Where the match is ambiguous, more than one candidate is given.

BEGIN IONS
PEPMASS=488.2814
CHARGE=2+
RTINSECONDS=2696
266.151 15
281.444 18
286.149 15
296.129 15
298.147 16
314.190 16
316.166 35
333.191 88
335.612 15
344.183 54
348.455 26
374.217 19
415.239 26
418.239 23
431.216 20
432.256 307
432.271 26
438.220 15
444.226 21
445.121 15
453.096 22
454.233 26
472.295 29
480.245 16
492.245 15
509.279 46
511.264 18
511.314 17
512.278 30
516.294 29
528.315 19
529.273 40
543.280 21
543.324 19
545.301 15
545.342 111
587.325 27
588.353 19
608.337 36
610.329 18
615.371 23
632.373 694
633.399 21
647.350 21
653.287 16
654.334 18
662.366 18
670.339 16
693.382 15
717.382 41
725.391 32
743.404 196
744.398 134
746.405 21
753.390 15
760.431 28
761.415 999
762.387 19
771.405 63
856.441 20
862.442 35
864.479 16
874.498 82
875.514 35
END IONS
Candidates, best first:
#1 TLESLVTGR (99%)
Chemical formula: C41H74N12O15; Precursor mass error: +8.8 ppm; Share of listed intensity explained: 70%; Cleavages seen: 6 of 8; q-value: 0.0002; Taxon: Homo sapiens; Cleavage: one end was not made by the enzyme
Explained peaks:
316.166,y3-NH3+
333.191,y3+
344.183,b3+
431.216,b4+
432.256,y4+
528.315,y5-NH3+
545.342,y5+
632.373,y6+
743.404,y7-H2O+
744.398,y7-NH3+
761.415,y7+
874.498,y8+

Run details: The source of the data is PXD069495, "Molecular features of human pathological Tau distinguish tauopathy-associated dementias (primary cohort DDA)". organism=Homo sapiens. Sample details: material: cerebral cortex; clinical group: Alzheimer disease; extract: sarkosyl-insoluble fraction. Enzymatic digestion was performed using trypsin. Instrument used: timsTOF Pro.